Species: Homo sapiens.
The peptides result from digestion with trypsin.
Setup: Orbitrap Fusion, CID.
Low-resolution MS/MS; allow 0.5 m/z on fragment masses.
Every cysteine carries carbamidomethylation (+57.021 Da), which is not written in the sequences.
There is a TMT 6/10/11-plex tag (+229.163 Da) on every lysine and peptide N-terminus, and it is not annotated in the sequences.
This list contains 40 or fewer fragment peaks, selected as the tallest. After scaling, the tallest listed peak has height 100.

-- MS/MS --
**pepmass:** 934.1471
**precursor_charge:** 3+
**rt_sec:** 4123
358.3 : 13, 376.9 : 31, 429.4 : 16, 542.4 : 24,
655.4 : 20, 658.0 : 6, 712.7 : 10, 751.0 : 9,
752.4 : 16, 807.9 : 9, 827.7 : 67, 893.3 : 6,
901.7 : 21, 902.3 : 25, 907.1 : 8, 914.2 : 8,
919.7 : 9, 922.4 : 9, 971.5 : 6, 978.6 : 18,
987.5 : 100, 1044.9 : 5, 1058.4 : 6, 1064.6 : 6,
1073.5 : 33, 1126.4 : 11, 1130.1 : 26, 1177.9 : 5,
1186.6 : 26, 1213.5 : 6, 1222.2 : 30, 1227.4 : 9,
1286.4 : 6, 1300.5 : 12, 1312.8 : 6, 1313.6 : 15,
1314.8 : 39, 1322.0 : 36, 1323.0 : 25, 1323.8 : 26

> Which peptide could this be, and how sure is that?
1) QALLGDSGSQNWSTGTTDKYGR (confidence 99%)

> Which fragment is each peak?
  358.3 b1
  376.9 y4^2
  429.4 b2
  542.4 b3
  655.4 b4
  658.0 y10^2
  712.7 b5
  751.0 y11^2
  752.4 y4
  807.9 y12^2
  827.7 b6
  971.5 b8
  978.6 y16-H2O^2
  987.5 y16^2
  1044.9 y17^2
  1064.6 y18-H2O^2
  1073.5 y18^2
  1130.1 y19^2
  1186.6 b10 or y20^2
  1222.2 y21^2
  1313.6 b21^2
  1314.8 y10

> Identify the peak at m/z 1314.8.
The signal at m/z 1314.8 corresponds to y10, namely the last 10 residues (STGTTDKYGR), charge 1+.

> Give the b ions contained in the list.
b1, b2, b3, b4, b5, b6, b8 and b21.

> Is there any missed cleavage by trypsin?
It contains 1, located after K19.